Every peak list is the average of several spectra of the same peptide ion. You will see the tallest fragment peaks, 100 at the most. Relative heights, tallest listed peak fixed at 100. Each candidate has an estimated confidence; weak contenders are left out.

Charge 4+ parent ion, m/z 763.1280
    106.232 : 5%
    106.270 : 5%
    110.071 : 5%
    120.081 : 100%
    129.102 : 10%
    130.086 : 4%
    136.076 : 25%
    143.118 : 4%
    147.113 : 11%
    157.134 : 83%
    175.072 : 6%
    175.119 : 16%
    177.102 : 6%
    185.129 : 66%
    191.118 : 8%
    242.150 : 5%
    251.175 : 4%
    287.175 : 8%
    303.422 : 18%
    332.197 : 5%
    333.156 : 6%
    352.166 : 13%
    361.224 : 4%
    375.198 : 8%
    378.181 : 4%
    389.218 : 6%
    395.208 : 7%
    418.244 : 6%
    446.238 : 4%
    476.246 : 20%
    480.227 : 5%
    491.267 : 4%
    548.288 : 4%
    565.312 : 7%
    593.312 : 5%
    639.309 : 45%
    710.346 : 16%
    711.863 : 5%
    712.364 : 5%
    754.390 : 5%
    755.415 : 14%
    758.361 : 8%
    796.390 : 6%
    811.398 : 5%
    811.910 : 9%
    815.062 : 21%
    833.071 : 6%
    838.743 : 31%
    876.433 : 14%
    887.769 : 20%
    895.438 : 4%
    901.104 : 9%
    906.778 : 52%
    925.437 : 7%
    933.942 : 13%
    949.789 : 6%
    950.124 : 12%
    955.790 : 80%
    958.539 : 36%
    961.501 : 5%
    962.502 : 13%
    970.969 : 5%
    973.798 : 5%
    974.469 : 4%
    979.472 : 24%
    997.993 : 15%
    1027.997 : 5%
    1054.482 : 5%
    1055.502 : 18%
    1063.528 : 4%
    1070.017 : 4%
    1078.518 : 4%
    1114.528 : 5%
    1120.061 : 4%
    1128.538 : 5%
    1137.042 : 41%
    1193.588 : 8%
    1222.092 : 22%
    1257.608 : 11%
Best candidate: LAFGFAGIYDKDEAERIVENTAYTAER
Confidence in the match: 0.99
Elemental formula: C136H205N35O45
Calculated mass: 3048.4829 Da
Order taken from the database: Y9-D10, A14-E15, R16-V18, A25-E26
Labelled peaks:
175.119 y1
375.198 y3
476.246 y4
639.309 y5
710.346 y6
811.398 y7
925.437 y8
1054.482 y9
711.863 y12(2+)
811.910 y14(2+)
876.433 y15(2+)
933.942 y16(2+)
997.993 y17(2+)
1137.042 y19(2+)
758.361 y19(3+)
1193.588 y20(2+)
1222.092 y21(2+)
815.062 y21(3+)
1257.608 y22(2+)
838.743 y22(3+)
887.769 y23(3+)
906.778 y24(3+)
955.790 y25(3+)
979.472 y26(3+)
185.129 b2
332.197 b3
389.218 b4
1120.061 b20(2+)
157.134 a2
361.224 a4
242.150 int. AGI
333.156 int. GFAG
352.166 int. FGF
120.081 immonium F
136.076 immonium Y
712.364 y12(2+) M+1

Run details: The sample is from Escherichia coli. MS/MS fragmentation: HCD.